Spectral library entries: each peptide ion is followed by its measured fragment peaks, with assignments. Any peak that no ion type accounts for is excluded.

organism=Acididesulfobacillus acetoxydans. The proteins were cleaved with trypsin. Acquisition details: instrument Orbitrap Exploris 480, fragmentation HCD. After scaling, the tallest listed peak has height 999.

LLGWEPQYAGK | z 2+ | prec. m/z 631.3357
102.056[137][imm(E)]  129.103[191][y1-H2O]
136.077[72][imm(Y)]  159.093[261][imm(W)]
199.182[749][a2]  204.135[78][y2]
216.115[79][GW-CO internal]  227.177[246][b2]
244.109[144][GW internal]  275.174[65][y3]
284.200[82][b3]  389.182[76][PQY internal]
438.237[299][y4]  460.220[69][PQYA internal]
581.318[89][b5-H2O]  663.349[999][y6]
774.378[157][y7-H2O]  792.391[274][y7]
978.471[115][y8]  1035.495[845][y9]
1148.585[78][y10]
Estimated probability: 99%

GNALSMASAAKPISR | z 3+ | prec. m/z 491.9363
155.046[156][b2-NH3]  172.072[677][b2]
175.120[114][y1]  243.110[333][b3]
411.238[93][y12³⁺]  415.251[183][y8²⁺]
450.770[350][y9²⁺]  472.291[512][y4]
516.290[290][y10²⁺]  559.806[999][y11²⁺]
600.386[193][y5]  616.348[339][y12²⁺]
651.867[148][y13²⁺]  671.426[287][y6]
742.460[215][y7]  829.495[359][y8]
900.531[346][y9]
Estimated probability: 99%